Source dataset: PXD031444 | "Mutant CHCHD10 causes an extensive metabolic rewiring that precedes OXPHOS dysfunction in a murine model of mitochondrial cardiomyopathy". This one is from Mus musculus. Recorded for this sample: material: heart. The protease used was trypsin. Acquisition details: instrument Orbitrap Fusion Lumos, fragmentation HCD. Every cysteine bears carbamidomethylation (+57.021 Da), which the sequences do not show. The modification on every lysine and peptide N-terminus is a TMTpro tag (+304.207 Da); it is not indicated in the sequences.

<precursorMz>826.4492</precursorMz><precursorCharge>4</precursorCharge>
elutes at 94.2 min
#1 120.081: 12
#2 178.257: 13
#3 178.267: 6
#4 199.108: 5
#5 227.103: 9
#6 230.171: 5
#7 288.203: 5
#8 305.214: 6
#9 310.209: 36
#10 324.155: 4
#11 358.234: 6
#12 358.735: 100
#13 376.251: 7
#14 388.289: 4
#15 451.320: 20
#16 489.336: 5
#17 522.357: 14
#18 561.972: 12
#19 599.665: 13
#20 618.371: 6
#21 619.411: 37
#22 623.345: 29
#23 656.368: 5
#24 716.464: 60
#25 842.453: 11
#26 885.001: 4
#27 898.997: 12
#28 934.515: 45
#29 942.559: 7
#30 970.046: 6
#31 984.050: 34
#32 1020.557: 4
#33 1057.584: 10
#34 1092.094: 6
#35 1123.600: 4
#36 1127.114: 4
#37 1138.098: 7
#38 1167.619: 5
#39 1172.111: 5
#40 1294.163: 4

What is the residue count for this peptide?
The peptide is 24 residues long.

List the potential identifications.
ALEATTEHIRQELAVFCSPEPPAK
Match probability: 99%

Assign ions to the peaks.
imm(F) 120.081
internal PE-CO 199.108
internal PE 227.103
cleaved tag 305.214
y3 2+ 310.209
internal PEP 324.155
y4 2+ 358.735
b1 376.251
y1 451.320
b2 489.336
y2 522.357
b12 3+ 561.972
b13 3+ 599.665
y3 619.411
b14 3+ 623.345
b15 3+ 656.368
y4 716.464
b12 2+ 842.453
b13 2+ 898.997
b14 2+ 934.515
y6 942.559
b15 2+ 984.050
b7 1020.557
b16 2+ 1057.584
b18-H2O 2+ 1172.111
b20 2+ 1294.163

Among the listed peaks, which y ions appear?
y1, y2, y3, y4 and y6.